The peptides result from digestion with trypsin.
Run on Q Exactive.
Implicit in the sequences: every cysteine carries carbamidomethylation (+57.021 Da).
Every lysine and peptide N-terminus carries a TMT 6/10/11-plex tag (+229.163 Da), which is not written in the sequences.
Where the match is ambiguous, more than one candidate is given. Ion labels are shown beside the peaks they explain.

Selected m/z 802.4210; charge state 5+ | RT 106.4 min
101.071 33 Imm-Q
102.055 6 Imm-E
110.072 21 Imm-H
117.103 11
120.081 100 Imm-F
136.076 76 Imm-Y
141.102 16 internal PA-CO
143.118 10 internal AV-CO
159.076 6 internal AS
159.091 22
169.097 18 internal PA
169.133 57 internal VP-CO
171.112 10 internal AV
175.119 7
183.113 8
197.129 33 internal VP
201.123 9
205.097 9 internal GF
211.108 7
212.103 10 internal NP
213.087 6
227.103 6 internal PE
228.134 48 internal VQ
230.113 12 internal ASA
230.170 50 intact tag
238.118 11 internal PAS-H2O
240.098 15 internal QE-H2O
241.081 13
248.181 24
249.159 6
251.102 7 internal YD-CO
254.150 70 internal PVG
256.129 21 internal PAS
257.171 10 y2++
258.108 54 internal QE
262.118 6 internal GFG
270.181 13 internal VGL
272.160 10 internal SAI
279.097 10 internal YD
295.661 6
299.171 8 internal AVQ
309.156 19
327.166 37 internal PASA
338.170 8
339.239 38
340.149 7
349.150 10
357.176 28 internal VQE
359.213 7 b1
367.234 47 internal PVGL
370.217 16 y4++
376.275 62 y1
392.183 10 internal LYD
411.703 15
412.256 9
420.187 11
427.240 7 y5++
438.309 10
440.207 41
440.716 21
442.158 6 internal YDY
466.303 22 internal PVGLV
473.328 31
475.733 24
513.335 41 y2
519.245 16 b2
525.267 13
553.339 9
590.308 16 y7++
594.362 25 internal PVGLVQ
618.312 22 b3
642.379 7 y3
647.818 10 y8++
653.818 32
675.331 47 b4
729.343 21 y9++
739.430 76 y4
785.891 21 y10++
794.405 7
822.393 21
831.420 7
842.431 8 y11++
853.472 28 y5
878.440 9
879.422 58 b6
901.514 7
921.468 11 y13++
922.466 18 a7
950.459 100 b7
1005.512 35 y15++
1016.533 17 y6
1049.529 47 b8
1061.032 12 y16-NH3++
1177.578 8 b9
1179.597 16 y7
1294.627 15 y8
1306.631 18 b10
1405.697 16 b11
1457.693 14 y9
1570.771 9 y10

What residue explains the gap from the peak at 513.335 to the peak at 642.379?
Here the gap is 129.044, a match for glutamate (E) with its residue mass of 129.043.

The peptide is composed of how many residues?
The peptide has 32 residues.

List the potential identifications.
ECVGFGAVQEVPVGLVQPASAILYDYYNPEHK
Estimated confidence: 99%
Competing matches: n/a

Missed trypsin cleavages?
Count: 0.

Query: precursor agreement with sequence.
Calculated m/z: 802.4182; error: +3.5 ppm.

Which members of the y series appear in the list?
y1, y2, y3, y4, y5, y6, y7, y8, y9, y10, y11, y13 and y15.

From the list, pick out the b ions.
b1, b2, b3, b4, b6, b7, b8, b9, b10 and b11.